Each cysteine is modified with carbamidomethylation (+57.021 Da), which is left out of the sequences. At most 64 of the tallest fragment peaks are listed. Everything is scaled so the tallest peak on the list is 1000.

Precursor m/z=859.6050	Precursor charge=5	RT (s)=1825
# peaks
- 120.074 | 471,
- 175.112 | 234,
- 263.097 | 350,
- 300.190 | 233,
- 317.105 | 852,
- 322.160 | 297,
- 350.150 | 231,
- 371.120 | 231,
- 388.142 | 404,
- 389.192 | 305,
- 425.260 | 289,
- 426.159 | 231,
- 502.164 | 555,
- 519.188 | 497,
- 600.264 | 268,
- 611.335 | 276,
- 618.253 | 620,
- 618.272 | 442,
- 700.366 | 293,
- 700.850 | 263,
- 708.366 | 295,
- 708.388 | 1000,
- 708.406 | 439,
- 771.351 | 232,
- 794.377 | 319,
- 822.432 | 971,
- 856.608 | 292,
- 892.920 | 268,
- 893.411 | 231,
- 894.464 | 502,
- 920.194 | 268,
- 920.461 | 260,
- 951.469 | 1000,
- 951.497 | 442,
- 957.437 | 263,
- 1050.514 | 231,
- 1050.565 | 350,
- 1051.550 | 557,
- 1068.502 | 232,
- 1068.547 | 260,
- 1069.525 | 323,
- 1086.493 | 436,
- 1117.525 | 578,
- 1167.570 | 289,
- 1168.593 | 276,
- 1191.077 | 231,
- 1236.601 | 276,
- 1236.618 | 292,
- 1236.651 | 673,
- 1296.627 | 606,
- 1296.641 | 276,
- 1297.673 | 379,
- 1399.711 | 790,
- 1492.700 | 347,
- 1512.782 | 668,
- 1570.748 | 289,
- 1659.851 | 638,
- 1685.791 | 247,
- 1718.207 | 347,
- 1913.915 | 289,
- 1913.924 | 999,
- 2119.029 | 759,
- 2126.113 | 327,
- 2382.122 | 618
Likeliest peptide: SNDAMVPISGIQHGYDVEFDDSEQFIYWVENPGEIHR 99%
Modifications: none | Theoretical neutral mass: 4292.9386 Da | Share of listed intensity explained: 52% | Cleavages seen: 21 of 36 | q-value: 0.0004
Marked peaks: 317.11 = b3; 371.12 = b4-17; 388.14 = b4; 425.26 = y3; 502.16 = b5-17; 519.19 = b5; 611.34 = y5; 618.25 = b6; 708.39 = y6; 794.38 = y19^3; 822.43 = y7; 892.92 = b17^2; 894.46 = y14^2; 951.47 = y8; 957.44 = b18^2; 1050.51 = y9; 1068.50 = b11-17; 1117.53 = y18^2; 1191.08 = y19^2; 1236.62 = y10; 1296.63 = y21-17^2; 1399.71 = y11; 1512.78 = y12; 1570.75 = b15; 1659.85 = y13; 1685.79 = b16; 1913.92 = b18; 2119.03 = y17

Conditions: Sample origin: Rattus rattus. Enzyme: trypsin. Data acquired on TripleTOF 5600.